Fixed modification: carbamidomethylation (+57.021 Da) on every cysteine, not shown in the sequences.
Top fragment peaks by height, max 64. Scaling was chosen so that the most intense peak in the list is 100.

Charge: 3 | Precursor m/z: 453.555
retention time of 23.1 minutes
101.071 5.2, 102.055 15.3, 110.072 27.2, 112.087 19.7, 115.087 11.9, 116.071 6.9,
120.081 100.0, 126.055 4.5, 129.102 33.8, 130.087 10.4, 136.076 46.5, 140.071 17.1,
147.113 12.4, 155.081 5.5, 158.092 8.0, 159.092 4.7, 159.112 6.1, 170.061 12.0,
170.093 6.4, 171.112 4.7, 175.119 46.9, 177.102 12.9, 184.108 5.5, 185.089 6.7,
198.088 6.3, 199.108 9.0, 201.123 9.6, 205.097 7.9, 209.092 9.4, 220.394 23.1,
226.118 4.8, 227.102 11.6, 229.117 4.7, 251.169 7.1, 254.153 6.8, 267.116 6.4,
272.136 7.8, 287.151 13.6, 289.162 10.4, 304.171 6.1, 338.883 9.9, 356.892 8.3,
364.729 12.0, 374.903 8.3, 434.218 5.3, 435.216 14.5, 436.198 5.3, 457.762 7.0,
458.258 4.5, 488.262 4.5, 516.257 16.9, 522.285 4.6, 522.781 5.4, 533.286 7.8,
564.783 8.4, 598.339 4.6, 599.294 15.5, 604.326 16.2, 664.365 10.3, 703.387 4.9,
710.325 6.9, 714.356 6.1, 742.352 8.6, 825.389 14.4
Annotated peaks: y1 (175.119), y2 (289.162), y4 (599.294), y6 (825.389), y8^2 (564.783), y1-NH3 (158.092), y2-NH3 (272.136), y3-H2O (434.218), y5-H2O (710.325), b4-H2O (516.257), b6-H2O (742.352), a1 (102.055), imm(R-NH3) (112.087), imm(F) (120.081), imm(Y) (136.076)
Candidates, best first: {"ETFRPEFYNR": 0.99}
PTMs: none
Molecular formula: C62H87N17O18
Monoisotopic mass: 1357.6415 Da
Bond coverage: 5 of 9
Source protein: Chaperone protein ClpB1 (PF3D7_0816600, Q8IB03)
Residues: 959-968
Stretches of unproven order: E1-T2, F3-R4, P5-E6, F7-Y8

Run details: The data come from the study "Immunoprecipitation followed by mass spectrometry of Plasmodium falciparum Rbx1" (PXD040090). Organism: Plasmodium falciparum 3D7. Sample details: genotype: episomal PfRbx1-myc expression; treatment: Myc-Trap immunoprecipitation; extract: anti-Myc immunoprecipitate eluate. Digestion enzyme: trypsin. Fragment spectra were generated by HCD and measured on Q Exactive HF.